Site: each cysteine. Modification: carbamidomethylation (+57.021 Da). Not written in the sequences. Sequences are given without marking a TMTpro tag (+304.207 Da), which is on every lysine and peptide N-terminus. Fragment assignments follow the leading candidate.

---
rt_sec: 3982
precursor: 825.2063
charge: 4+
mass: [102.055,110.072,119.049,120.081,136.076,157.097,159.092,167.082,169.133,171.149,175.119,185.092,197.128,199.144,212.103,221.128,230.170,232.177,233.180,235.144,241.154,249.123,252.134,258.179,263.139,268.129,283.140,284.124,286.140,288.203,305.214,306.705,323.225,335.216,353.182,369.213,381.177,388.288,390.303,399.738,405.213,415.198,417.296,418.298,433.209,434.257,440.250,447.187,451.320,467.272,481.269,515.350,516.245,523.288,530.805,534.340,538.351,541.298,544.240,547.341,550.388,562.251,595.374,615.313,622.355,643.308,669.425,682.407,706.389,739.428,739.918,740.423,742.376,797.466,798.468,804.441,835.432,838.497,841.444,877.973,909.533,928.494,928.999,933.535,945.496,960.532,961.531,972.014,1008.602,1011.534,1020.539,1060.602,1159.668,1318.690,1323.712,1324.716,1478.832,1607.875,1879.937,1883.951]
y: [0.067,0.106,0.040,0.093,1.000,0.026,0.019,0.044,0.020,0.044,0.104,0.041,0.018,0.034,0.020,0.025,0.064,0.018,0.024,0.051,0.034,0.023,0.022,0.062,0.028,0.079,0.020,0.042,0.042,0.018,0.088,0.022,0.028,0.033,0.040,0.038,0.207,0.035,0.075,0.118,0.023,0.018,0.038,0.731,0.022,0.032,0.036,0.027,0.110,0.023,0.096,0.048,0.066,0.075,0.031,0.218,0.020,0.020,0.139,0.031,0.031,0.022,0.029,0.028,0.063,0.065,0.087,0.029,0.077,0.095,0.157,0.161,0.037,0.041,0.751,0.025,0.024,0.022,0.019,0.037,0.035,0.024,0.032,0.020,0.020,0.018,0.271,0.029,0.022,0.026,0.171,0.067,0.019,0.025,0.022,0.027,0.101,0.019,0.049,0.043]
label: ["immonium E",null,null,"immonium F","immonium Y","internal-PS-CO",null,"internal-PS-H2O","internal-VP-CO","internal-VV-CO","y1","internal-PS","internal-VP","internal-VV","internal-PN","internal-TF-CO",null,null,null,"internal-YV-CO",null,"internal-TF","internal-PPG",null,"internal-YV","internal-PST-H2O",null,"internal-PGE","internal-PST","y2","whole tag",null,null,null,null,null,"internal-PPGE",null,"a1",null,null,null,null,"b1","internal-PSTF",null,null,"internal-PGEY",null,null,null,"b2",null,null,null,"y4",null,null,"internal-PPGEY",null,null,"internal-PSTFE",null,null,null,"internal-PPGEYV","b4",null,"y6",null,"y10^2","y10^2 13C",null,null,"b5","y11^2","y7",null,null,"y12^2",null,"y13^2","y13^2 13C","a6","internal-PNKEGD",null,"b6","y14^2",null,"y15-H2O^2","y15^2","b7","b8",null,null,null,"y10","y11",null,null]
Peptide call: LPPGEYVVVPSTFEPNKEGDFVLR
Posterior probability: 99%
Alternative assignments: none
Elemental formula: C141[13C]14H239N31[15N]4O43 | Calculated mass: 3296.7942 Da | Mass error: +0.6 ppm | Share of listed intensity explained: 74% | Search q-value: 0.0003 | Protein: Calpain-1 catalytic subunit (CAPN1, P07384) | Organism: Homo sapiens | Order not shown by the fragments: P3-G4, P15-K17, G19-D20, F21-V22

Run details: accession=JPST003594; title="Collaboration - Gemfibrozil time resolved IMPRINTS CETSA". Sample species: Homo sapiens. Conditions of this sample: strain: PC3; fraction: 12. The peptides come from proteins digested with trypsin. The fragmentation method was HCD, and the measurements were made on Q Exactive.